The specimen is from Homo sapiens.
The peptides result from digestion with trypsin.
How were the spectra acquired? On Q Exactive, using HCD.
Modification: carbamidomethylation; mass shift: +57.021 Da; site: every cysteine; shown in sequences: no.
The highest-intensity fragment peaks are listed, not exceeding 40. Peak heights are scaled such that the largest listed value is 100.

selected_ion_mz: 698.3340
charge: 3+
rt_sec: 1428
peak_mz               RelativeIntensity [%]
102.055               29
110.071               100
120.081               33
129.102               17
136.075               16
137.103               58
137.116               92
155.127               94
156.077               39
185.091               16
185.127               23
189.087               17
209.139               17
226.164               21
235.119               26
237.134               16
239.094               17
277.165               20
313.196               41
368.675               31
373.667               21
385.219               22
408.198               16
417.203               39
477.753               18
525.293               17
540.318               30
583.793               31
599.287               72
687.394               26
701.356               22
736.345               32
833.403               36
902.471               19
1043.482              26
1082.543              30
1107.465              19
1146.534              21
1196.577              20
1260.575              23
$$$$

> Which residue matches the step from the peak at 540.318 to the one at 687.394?
The two peaks differ by 147.076; this matches phenylalanine (F), residue mass 147.068.

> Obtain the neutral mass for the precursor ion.
2091.980 Da [(m/z − 1.00728) × 3].

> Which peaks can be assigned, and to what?
110.071 H immonium; 155.127 y1; 137.116 y1-H2O; 599.287 y6; 313.196 y3; 417.203 y8^2; 833.403 y8; 120.081 F immonium; 736.345 y7; 368.675 y7^2; 1082.543 b9-CH4SO; 540.318 b4; 102.055 E immonium; 687.394 b5; 235.119 internal PH; 226.164 y2; 902.471 b7; 209.139 y2-NH3; 408.198 y8-H2O^2

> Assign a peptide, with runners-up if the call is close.
R(+10)IM(ox)LFTNEDNPHGNDSAK(+8)
Reliability: 0.99
Lower-ranked matches: none close